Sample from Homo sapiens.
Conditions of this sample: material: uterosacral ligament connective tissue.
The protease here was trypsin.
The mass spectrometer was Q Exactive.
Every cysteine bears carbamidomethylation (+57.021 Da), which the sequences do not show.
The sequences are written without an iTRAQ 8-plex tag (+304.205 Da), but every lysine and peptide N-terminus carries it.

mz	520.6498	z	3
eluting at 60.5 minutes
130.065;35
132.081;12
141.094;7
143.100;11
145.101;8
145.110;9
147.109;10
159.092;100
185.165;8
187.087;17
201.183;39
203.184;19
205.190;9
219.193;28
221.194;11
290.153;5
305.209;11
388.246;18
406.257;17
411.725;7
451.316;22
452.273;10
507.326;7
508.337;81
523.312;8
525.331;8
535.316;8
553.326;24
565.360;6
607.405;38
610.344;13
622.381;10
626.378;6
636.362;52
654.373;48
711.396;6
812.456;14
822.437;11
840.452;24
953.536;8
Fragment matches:
m/z 451.316: y1
m/z 508.337: y2
m/z 607.405: y3
m/z 406.257: b1
m/z 553.326: b2
m/z 654.373: b3
m/z 840.452: b4
m/z 953.536: b5
m/z 535.316: b2-H2O
m/z 636.362: b3-H2O
m/z 822.437: b4-H2O
m/z 525.331: a2
m/z 626.378: a3
m/z 812.456: a4
m/z 159.092: immonium W
m/z 305.209: whole tag
Candidate sequences: {"TFTWLVGK": 0.99}
Molecular formula: C61[13C]14H118N16[15N]2O17 | Calculated mass: 1558.9333 Da | Explained intensity: 60% | Protein: Unconventional myosin-Ic (MYO1C, O00159) | Protein positions: 389-396 | Residues whose order the peaks leave open: none